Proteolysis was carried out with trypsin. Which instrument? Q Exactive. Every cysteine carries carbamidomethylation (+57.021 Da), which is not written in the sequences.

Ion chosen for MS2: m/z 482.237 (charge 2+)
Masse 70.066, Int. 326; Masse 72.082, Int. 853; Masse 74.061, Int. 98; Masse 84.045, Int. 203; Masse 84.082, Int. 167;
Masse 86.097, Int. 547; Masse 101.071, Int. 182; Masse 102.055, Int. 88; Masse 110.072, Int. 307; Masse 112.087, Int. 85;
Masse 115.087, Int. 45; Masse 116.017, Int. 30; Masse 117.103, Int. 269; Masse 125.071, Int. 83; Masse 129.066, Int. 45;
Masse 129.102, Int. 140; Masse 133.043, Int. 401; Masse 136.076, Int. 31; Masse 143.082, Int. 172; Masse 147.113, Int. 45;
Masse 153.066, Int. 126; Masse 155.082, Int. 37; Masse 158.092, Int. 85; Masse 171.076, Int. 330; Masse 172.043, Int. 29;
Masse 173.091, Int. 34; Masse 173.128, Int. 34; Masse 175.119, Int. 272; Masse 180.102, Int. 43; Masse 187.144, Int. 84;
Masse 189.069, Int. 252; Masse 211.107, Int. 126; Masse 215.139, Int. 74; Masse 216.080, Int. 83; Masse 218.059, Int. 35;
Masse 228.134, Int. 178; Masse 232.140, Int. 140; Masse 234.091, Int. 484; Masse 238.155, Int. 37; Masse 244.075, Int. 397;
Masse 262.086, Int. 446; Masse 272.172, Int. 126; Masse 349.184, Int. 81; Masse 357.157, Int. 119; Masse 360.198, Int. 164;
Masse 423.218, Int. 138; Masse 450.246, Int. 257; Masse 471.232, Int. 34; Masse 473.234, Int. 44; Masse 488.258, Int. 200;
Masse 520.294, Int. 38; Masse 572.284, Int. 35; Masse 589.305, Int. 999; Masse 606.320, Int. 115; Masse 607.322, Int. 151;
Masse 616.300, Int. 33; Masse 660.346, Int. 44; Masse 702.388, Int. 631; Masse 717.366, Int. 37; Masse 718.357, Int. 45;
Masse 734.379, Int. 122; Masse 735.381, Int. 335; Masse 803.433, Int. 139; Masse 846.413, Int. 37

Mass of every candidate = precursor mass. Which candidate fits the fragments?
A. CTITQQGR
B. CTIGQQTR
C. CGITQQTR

The peptide is CTITQQGR (A). Series b and y, matched ions: 8 for A, 5 for B and 3 for C.

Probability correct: 99%
Assignments: 74.06 immonium T, 84.05 immonium Q-NH3, 86.10 immonium L/I, 101.07 immonium Q, 112.09 immonium R-NH3, 133.04 a1, 158.09 y1-NH3, 175.12 y1, 187.14 int(TI-CO), 215.14 int(TI), 232.14 y2, 234.09 a2, 244.08 b2-H2O, 262.09 b2, 357.16 b3-H2O, 360.20 y3, 471.23 y4-NH3, 473.23 precursor-H2O++, 488.26 y4, 572.28 y5-NH3, 589.31 y5, 702.39 y6, 803.43 y7